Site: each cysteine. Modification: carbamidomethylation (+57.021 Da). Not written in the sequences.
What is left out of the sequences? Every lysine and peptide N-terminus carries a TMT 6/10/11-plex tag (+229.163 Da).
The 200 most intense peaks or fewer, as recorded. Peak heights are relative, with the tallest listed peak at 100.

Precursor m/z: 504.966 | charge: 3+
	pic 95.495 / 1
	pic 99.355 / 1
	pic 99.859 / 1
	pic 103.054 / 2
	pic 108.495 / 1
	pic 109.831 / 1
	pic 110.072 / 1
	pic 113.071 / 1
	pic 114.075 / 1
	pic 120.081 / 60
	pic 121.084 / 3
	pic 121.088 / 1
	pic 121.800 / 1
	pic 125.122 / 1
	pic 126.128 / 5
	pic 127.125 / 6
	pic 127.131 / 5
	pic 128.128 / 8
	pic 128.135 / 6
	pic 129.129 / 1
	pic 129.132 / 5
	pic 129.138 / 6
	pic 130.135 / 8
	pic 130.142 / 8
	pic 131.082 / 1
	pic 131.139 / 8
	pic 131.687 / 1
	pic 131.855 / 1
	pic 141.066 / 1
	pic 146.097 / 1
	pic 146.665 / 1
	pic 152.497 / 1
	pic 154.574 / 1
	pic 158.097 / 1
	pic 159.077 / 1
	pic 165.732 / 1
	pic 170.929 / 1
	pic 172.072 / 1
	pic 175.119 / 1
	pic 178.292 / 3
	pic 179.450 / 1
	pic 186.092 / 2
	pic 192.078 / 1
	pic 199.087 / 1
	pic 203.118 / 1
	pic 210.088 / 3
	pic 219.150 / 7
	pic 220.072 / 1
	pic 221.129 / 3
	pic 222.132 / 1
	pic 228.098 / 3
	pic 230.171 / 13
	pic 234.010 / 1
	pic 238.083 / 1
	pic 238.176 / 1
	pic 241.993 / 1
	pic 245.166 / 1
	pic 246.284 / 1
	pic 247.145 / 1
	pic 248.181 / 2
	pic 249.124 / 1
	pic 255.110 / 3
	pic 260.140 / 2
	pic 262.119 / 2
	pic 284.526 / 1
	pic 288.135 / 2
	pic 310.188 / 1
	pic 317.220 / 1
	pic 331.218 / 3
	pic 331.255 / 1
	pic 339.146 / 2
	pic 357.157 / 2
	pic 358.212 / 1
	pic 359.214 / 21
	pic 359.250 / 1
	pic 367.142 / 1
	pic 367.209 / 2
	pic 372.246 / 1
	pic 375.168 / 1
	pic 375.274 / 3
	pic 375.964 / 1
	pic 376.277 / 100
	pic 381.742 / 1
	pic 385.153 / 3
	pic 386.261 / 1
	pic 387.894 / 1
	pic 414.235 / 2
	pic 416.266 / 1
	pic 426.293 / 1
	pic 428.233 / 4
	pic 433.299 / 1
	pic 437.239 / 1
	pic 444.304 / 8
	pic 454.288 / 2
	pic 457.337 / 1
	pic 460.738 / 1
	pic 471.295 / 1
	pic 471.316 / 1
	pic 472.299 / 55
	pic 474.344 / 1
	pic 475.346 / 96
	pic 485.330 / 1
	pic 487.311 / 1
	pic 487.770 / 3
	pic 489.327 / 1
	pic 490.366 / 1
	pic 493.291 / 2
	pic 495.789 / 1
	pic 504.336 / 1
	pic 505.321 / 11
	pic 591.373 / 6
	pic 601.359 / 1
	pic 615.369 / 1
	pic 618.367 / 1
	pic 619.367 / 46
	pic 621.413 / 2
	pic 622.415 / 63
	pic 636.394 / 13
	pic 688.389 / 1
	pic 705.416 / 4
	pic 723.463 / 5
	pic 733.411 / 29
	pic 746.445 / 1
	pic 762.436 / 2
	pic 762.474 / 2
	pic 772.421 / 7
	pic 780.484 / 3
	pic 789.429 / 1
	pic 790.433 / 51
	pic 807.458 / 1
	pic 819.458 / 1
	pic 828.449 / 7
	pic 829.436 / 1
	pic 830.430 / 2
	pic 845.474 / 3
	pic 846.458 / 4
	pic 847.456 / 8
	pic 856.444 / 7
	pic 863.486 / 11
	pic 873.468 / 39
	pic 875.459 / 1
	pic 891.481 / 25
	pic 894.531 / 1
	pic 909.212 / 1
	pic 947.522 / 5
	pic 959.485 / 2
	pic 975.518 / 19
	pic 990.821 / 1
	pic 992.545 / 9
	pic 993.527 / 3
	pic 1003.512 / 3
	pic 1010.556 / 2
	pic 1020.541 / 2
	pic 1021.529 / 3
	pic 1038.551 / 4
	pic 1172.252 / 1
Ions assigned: imm. F 120.08 | imm. F isotope 121.08 | tag reporter 126.13 | tag reporter 127.13 | tag reporter 127.13 | tag reporter 128.13 | tag reporter 128.14 | tag reporter 129.13 | tag reporter 129.13 | tag reporter 129.14 | tag reporter 130.14 | tag reporter 130.14 | internal GT-CO 131.08 | tag reporter 131.14 | internal GT-H2O 141.07 | internal GT 159.08 | internal NG 172.07 | internal FV-CO 219.15 | internal TF-CO 221.13 | internal TF-CO isotope 222.13 | cleaved tag 230.17 | y2++ 238.18 | internal FV 247.15 | internal TF 249.12 | internal FN 262.12 | a1 331.22 | b1 359.21 | y1-NH3 359.25 | y1 376.28 | y5-H2O++ 381.74 | a2 444.30 | b2-H2O 454.29 | y2-H2O 457.34 | b2 472.30 | y2 475.35 | a3 591.37 | b3-H2O 601.36 | b3 619.37 | y3 622.42 | a4 705.42 | y4 723.46 | b4 733.41 | a5 762.44 | y5-H2O 762.47 | b5-H2O 772.42 | y5 780.48 | b5 790.43 | a6 863.49 | b6-H2O 873.47 | b6 891.48 | y6 894.53 | a7 1010.56 | b7-H2O 1020.54 | b7-NH3 1021.53 | b7 1038.55
Candidate peptides:
* Q[Deamidated]IFNGTFVK: 0.99
Theoretical neutral mass: 1511.8754 Da | Bond coverage: 8 of 8 | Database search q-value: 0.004 | Protein: Large ribosomal subunit protein uL30 (Rpl7, P14148) | Location: 138-146 | Organism: Mus musculus | Residues the ladder does not order: none

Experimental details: organism=Mus musculus. Digestion enzyme: trypsin. Spectra from Orbitrap Fusion Lumos. Note that fragments of known charge are reported as if singly charged.